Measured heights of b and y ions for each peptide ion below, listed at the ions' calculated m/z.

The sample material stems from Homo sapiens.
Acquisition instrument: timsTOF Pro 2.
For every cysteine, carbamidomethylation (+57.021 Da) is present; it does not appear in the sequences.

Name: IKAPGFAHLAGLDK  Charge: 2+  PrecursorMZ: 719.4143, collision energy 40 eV
242.186 52 "b2", 313.223 46 "b3", 432.245 58 "y4", 503.282 33 "y5", 616.366 41 "y6", 685.403 40 "b7", 753.425 24 "y7", 822.462 31 "b8"
824.462 47 "y8", 935.546 7 "b9", 971.531 35 "y9", 1006.583 43 "b10", 1028.552 93 "y10", 1063.605 12 "b11", 1125.605 100 "y11", 1196.642 43 "y12"
1291.716 42 "b13"

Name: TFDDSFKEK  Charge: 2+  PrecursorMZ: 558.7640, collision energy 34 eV
364.150 7 "b3", 404.250 59 "y3", 566.209 48 "b5", 638.351 30 "y5", 753.378 38 "y6", 868.405 100 "y7", 1015.473 27 "y8"

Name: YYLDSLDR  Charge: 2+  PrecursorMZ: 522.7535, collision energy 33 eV
290.146 7 "y2", 327.134 11 "b2", 403.230 11 "y3", 490.262 53 "y4", 555.245 9 "b4", 605.289 60 "y5", 718.373 100 "y6", 881.436 18 "y7"

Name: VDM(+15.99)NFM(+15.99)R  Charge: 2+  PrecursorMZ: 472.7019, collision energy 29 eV
322.154 45 "y2", 469.223 60 "y3", 583.266 52 "y4", 623.249 8 "b5", 730.301 45 "y5", 845.328 100 "y6"

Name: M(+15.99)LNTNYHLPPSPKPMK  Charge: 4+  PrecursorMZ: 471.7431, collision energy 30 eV
375.170 43 "b3", 375.206 56 "y3", 445.695 100 "b7++", 476.217 52 "b4", 503.301 67 "y4", 600.354 43 "y5", 753.324 53 "b6", 784.439 43 "y7"
812.419 19 "y14++", 881.491 51 "y8", 994.575 54 "y9", 1003.467 50 "b8"

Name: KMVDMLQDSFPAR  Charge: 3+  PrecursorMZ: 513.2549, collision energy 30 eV
343.209 42 "y3", 359.211 39 "b3", 474.238 59 "b4", 490.277 62 "y4", 577.309 73 "y5", 605.279 81 "b5", 682.323 6 "b12++", 692.336 100 "y6"
718.363 38 "b6", 820.395 49 "y7", 846.421 55 "b7", 933.479 16 "y8", 961.448 19 "b8", 1048.480 19 "b9", 1179.546 6 "y10"

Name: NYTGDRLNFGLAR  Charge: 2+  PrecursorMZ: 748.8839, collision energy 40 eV
563.330 100 "y5", 707.311 61 "b6", 790.457 54 "y7", 934.438 63 "b8", 946.558 57 "y8", 1322.649 80 "b12"

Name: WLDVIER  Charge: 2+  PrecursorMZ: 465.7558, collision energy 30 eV
300.171 42 "b2", 415.198 48 "b3", 417.246 61 "y3", 516.314 48 "y4", 631.341 100 "y5", 744.425 45 "y6"

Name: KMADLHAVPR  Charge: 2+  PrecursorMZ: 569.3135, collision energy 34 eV
331.180 73 "b3", 371.240 91 "y3", 442.277 54 "y4", 559.291 72 "b5", 579.336 46 "y5", 692.420 59 "y6", 696.350 88 "b6", 767.387 44 "b7"
807.447 42 "y7", 866.455 21 "b8", 878.484 100 "y8", 963.508 70 "b9", 1009.525 67 "y9"

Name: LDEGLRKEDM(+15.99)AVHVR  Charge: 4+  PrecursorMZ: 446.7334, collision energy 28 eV
411.246 67 "y3", 422.211 37 "y7++", 510.315 53 "y4", 581.352 53 "y5", 628.830 18 "y10++", 713.883 86 "y12++", 728.387 62 "y6", 778.404 100 "y13++"

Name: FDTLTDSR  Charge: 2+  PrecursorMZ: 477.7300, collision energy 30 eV
262.151 31 "y2", 263.103 45 "b2", 477.234 91 "b4", 478.226 78 "y4", 591.310 15 "y5", 692.357 50 "y6", 780.341 22 "b7", 807.384 100 "y7"

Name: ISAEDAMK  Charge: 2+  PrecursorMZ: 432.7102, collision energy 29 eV
201.123 69 "b2", 278.153 92 "y2", 349.190 44 "y3", 464.217 42 "y4", 718.308 33 "b7", 751.329 100 "y7"

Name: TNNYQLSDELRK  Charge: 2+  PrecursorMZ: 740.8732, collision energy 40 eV
303.214 38 "y2", 330.141 65 "b3", 416.298 48 "y3", 493.204 53 "b4", 545.341 58 "y4", 621.263 43 "b5", 660.367 44 "y5", 734.347 55 "b6"
747.400 58 "y6", 821.379 42 "b7", 860.484 56 "y7", 988.542 100 "y8", 1065.448 42 "b9", 1151.605 32 "y9", 1265.648 52 "y10", 1334.634 8 "b11"